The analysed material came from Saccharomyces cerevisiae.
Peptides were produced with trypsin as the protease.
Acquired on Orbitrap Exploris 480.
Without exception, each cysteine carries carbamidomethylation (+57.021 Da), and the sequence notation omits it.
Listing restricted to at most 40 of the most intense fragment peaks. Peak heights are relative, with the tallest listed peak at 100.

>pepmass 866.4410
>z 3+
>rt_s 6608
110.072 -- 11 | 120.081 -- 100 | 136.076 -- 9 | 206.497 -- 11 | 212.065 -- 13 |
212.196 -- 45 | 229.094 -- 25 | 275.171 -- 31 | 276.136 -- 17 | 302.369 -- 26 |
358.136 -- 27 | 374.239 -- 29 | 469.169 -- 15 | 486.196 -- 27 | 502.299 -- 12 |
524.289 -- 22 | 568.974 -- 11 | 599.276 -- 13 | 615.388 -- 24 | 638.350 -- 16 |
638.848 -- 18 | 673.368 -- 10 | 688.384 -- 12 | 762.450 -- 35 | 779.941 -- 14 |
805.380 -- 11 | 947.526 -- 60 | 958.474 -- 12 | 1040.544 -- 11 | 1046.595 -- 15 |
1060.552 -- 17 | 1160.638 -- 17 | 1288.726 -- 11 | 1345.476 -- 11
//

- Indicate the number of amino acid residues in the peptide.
  Its length is 23 residues.

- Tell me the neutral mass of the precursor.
  Computed: 2596.301 Da. Method: (m/z − 1.00728) × 3.

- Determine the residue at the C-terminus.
  That is lysine (K).

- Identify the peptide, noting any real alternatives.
  NNEQITTVDFFQNVNAFLQVGAK
ID confidence: very strong, 99%

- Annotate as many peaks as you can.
  120.081 F immonium; 947.526 y9; 762.450 y7; 275.171 y3; 374.239 y4; 486.196 b4; 358.136 b3; 229.094 b2; 615.388 y6; 276.136 int(FQ); 1160.638 y11; 1046.595 y10; 469.169 b4-NH3; 599.276 b5; 212.065 b2-NH3; 502.299 y5; 1288.726 y12

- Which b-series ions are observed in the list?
  b2, b3, b4 and b5.

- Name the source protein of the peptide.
  Non-selective voltage-gated ion channel 1 (POR1, P04840), residues 183 to 205.

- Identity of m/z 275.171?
  Peak m/z 275.171 -> y3: the last 3 residues (GAK), charge 1+.

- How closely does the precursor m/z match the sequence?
  Since the calculated m/z is 866.4380, the error works out to +3.5 ppm.